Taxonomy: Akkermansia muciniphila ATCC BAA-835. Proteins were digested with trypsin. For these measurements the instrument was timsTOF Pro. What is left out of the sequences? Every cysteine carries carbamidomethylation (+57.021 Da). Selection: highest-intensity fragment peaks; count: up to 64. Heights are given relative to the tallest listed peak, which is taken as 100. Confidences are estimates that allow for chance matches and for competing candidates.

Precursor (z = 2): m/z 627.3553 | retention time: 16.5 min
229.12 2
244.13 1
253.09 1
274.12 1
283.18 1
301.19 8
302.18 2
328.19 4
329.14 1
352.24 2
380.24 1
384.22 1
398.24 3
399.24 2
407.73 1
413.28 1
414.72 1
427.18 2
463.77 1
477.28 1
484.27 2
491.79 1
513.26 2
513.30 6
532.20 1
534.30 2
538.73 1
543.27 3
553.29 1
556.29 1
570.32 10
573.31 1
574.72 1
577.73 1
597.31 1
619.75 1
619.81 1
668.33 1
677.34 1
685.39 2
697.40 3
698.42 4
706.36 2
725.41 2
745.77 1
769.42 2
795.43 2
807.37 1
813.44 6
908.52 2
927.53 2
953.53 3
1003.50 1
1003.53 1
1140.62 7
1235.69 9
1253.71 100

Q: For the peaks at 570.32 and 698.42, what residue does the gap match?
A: The spacing comes out at 128.10. That corresponds to lysine (K), residue mass 128.09.

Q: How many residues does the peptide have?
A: 12 residues long.

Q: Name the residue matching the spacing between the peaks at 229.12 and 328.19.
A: A residue mass of 99.07, that of valine (V), matches the observed gap of 99.07.

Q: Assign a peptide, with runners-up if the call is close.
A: LDVLDKPATPGK
Estimated probability: 99%
Alternative assignments: none in contention

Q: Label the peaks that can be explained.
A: 301.19 y3 +PGK, 570.32 y6 +PAT, 698.42 y7 +K, 813.44 y8 +D, 463.77 y9^2+ +L, 513.30 y10^2+ +V, 1140.62 y11 +D, 229.12 b2 +LD, 328.19 b3 +V, 556.29 b5 +LD, 953.53 b9, 283.18 y3-H2O, 384.22 y4-H2O, 553.29 y6-NH3, 795.43 y8-H2O, 908.52 y9-H2O, 1253.71 precursor, 398.24 KPAT internal